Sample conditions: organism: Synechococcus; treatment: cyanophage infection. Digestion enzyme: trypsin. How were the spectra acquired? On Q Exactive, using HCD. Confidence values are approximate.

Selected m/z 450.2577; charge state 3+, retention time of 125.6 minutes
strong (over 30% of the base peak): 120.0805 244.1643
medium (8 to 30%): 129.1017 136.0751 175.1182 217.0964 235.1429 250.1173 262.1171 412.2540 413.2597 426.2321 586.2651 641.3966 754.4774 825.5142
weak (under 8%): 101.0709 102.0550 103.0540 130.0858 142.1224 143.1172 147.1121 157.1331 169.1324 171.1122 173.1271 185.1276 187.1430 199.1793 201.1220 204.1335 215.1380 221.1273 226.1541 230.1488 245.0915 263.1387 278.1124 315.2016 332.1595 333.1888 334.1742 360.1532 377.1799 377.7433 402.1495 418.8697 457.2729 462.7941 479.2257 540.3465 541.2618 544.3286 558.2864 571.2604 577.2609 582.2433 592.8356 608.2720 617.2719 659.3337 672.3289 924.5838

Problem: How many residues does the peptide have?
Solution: The peptide is 12 residues long.

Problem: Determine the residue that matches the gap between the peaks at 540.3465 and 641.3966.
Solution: Spacing 101.0501 -> threonine (T), residue mass 101.0477.

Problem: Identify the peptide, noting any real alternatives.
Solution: FNYVALTKPAPK [0.99]

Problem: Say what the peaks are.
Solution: 120.0805 imm. F, 129.1017 y1-H2O, 130.0858 y1-NH3, 136.0751 imm. Y, 143.1172 int(VA-CO), 147.1121 y1, 157.1331 int(AL-CO), 171.1122 int(VA), 185.1276 int(AL), 187.1430 int(LT-CO), 215.1380 int(LT), 226.1541 y2-H2O, 230.1488 int(TK), 235.1429 int(YV-CO), 244.1643 y2, 245.0915 b2-NH3, 250.1173 int(NY-CO), 262.1171 b2, 263.1387 int(YV), 278.1124 int(NY), 315.2016 y3, 334.1742 int(YVA), 377.1799 int(NYV), 377.7433 y7^2, 412.2540 y4, 413.2597 y8^2, 462.7941 y9^2, 540.3465 y5, 544.3286 y10^2, 641.3966 y6, 754.4774 y7, 825.5142 y8, 924.5838 y9

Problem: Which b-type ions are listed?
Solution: b2.

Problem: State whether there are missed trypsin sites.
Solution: Count: 0.

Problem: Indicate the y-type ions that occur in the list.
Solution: y1, y2, y3, y4, y5, y6, y7, y8, y9 and y10.

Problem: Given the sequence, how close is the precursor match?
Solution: The calculated m/z is 450.2590, so the error is -2.8 ppm.